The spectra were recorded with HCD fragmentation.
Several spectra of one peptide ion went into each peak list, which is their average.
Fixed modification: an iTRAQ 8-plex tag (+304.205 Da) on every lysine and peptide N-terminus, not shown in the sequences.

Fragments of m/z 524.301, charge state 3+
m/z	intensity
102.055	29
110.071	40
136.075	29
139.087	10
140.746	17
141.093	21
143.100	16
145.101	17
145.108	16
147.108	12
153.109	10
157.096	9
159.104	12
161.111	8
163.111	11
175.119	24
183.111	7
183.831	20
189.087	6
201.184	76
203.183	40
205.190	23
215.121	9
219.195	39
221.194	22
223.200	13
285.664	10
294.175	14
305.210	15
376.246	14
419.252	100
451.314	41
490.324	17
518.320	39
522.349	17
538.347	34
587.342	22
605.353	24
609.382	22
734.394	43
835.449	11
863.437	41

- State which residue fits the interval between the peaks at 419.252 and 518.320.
  For a gap of 99.068, the match is valine (V), with residue mass 99.068.

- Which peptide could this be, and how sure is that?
  NVSEEVASK
How sure: 99%

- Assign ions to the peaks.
  E immonium 102.055
cleaved tag 305.210
b1 419.252
y1 451.314
a2 490.324
b2 518.320
y2 538.347
b3-H2O 587.342
b3 605.353
y3 609.382
b4 734.394
a5 835.449
b5 863.437

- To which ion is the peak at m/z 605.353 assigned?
  The peak at m/z 605.353 belongs to b3, i.e. the first 3 residues (NVS), charge 1+.

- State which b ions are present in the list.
  b1, b2, b3, b4 and b5.

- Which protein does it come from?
  Triosephosphate isomerase, chloroplastic (TIM, Q9SKP6), residues 255 to 263.

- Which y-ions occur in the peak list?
  y1, y2 and y3.